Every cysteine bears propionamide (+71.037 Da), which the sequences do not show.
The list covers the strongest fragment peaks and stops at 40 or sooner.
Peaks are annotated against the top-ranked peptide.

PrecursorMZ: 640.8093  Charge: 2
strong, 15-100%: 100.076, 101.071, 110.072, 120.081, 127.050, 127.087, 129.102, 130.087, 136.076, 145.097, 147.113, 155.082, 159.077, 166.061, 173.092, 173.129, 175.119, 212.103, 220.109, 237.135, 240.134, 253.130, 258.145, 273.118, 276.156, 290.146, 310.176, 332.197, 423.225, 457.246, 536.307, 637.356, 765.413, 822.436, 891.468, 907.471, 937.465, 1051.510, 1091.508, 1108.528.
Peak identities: 147.113 (y1 +K) | 276.156 (y2 +E) | 423.225 (y3 +F) | 536.307 (y4 +L) | 637.356 (y5 +T) | 765.413 (y6 +Q) | 822.436 (y7 +G) | 937.465 (y8 +N(+0.98)) | 1051.510 (y9 +N) | 1108.528 (y10 +G) | 173.092 (b2 +AT) | 129.102 (y1-H2O) | 130.087 (y1-NH3) | 258.145 (y2-H2O) | 1091.508 (y10-NH3) | 155.082 (b2-H2O) | 212.103 (b3-H2O) | 145.097 (a2) | 159.077 (internal TG) | 273.118 (internal TGN) | 101.071 (immonium Q) | 120.081 (immonium F)
Potential peptides:
  ATGNN(+0.98)GQTLFEK (prob. 99%)
Modified residues: deamidation on N5 | Chemical formula: C54H85N15O21 | Monoisotopic mass: 1279.6044 Da | Error: -0.3 ppm | Bond coverage: 10 of 11 | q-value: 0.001 | Residues whose order the peaks leave open: A1-T2

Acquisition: Digested with trypsin. Source instrument: Q Exactive.